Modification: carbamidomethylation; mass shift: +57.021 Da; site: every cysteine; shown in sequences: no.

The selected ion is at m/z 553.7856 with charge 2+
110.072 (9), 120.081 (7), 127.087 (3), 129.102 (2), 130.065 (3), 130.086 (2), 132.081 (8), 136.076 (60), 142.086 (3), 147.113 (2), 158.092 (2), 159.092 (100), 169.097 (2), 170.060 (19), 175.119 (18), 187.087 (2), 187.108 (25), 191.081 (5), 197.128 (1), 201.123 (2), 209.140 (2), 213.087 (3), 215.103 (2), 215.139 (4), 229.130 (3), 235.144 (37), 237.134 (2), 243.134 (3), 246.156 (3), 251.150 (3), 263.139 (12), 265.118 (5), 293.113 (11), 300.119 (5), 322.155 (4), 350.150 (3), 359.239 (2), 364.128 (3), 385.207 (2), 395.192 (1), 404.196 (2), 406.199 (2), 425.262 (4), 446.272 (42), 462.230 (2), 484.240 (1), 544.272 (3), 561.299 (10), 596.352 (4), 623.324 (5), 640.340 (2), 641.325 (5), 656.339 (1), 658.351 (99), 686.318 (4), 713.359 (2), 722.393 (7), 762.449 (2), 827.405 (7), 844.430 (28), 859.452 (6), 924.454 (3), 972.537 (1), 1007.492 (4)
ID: VYWPDSLAR 0.99
Molecular formula: C52H75N13O14
Error: +0.9 ppm
Matched intensity: 72%
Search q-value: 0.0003
Observed mass: 1105.557 Da
Peak labels: {"136.08": "immonium Y", "158.09": "y1-NH3", "159.09": "immonium W", "175.12": "y1", "201.12": "internal SL", "213.09": "internal PD", "229.13": "y2-NH3", "235.14": "a2", "246.16": "y2", "263.14": "b2", "300.12": "internal PDS", "322.16": "internal YW-CO", "350.15": "internal YW", "359.24": "y3", "446.27": "y4", "484.24": "internal PDSLA", "544.27": "y5-NH3", "561.30": "y5", "640.34": "y6-H2O", "641.33": "y6-NH3", "658.35": "y6", "827.41": "y7-NH3", "844.43": "y7", "1007.49": "y8"}

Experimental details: The study covers Spodoptera frugiperda and Trichoplusia ni. Conditions of this sample: strain: Sf21; material: cells; extract: tryptic peptides, high pH reversed-phase prefractionated; method: MaxQuant Andromeda peak list, HCD FTMS. Digested with trypsin. Fragment m/z values are singly charged equivalents where a charge could be assigned, and as recorded otherwise.